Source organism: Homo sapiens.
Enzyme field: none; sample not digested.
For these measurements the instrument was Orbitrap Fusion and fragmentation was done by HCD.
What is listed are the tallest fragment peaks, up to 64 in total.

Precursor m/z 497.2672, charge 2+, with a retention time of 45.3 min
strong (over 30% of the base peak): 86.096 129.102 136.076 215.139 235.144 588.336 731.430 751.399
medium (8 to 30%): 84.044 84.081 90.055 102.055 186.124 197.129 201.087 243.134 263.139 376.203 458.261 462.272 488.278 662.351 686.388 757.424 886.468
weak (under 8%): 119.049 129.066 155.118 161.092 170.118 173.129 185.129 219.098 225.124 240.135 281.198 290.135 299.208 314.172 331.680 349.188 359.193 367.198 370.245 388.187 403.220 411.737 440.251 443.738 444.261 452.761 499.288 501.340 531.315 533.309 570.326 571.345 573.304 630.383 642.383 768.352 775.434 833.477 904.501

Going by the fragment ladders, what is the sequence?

Precursor record: m/z 497.2672 | charge 2+ | neutral mass 992.520 Da.

y ladder from the C-terminus, baseline water + proton = 19.018:
y1 90.055: +71.037 = A
y2 219.098: +129.043 = E
y3 290.135: +71.037 = A
y4 403.220: +113.085 = L/I
y5 531.315: +128.095 = K
y6 588.336: +57.021 = G
y7 751.399: +163.063 = Y
The whole peptide (MH+) lies 242.13 above the last y ion, matching a gap that could be E + L/I, or K + N

b-ion ladder, read starting at the N-terminus, from a single proton (1.007):
b2 243.134: +242.127 = a gap that could be E + L/I, or K + N
b 775.434: +532.300 = an unresolved gap
Subtracting water and the last b ion from MH+: 200.08 = a gap that could be A + E

Putting the steps together: <242.127>YGKLAEA. This is not a full sequence. Mass does not tell L from I, so L stands for either.

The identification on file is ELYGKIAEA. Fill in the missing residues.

Gap 242.127 -> EL (242.127)
The whole peptide comes to 992.518 Da, against 992.520 measured.

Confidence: 0.99
Fragment annotation:
| m/z | ion |
|---|---|
| 90.055 | y1 |
| 219.098 | y2 |
| 290.135 | y3 |
| 403.220 | y4 |
| 531.315 | y5 |
| 588.336 | y6 |
| 751.399 | y7 |
| 376.203 | y7++ |
| 243.134 | b2 |
| 775.434 | b7 |
| 201.087 | y2-H2O |
| 570.326 | y6-H2O |
| 367.198 | y7-H2O++ |
| 225.124 | b2-H2O |
| 388.187 | b3-H2O |
| 573.304 | b5-H2O |
| 686.388 | b6-H2O |
| 757.424 | b7-H2O |
| 886.468 | b8-H2O |
| 443.738 | b8-H2O++ |
| 102.055 | a1 |
| 215.139 | a2 |
| 185.129 | int IA |
| 186.124 | int GK |
| 299.208 | int GKI |
| 314.172 | int IAE |
| 349.188 | int YGK |
| 370.245 | int GKIA |
| 462.272 | int LYGK |
| 84.044 | immonium E-H2O |
| 84.081 | immonium K-NH3 |
| 86.096 | immonium L/I |
| 136.076 | immonium Y |
Looks chimeric with: YVTEKVLAA (2+), giving y2 161.092, b2 263.139, y5 501.340, y6 630.383, y7 731.430, b7 833.477